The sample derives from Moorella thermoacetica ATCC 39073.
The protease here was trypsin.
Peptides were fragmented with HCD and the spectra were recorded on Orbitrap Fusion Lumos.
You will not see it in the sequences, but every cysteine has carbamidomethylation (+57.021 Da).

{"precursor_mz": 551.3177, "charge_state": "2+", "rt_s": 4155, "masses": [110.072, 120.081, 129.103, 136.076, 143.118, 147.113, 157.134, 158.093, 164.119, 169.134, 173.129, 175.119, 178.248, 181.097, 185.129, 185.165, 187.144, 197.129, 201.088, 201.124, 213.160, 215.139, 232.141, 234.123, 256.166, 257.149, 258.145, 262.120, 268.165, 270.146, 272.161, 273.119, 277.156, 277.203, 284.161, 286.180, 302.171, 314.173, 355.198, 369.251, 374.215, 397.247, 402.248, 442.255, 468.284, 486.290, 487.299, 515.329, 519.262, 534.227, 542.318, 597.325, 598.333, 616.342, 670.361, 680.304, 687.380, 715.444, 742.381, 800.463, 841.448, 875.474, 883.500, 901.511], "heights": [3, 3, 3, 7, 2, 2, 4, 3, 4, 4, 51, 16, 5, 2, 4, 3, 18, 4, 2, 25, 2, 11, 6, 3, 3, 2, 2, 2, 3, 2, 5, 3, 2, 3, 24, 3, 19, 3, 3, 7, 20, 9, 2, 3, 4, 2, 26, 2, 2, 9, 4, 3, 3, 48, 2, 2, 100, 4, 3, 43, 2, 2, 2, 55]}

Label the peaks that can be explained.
{"y7": 687.38, "y9": 901.51, "a2": 173.13, "y6": 616.34, "y8": 800.46, "y5": 487.30, "b2": 201.12, "b3-H2O": 284.16, "y4": 374.22, "b3": 302.17, "LT-CO internal": 187.14, "y1": 175.12, "LT internal": 215.14, "b4-H2O": 397.25, "y2": 232.14, "LT-H2O internal": 197.13, "LA internal": 185.13, "b5-H2O": 468.28, "LA-CO internal": 157.13, "y6-H2O": 598.33, "LAE internal": 314.17, "b6-H2O": 597.33, "y1-NH3": 158.09, "y9-H2O^2": 442.26, "LAA internal": 256.17, "b5": 486.29, "y9-H2O": 883.50, "AE internal": 201.09}

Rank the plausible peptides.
{"SLTLAELAAGR": "99%"}

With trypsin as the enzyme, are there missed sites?
No, none.

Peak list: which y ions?
y1, y2, y4, y5, y6, y7, y8 and y9.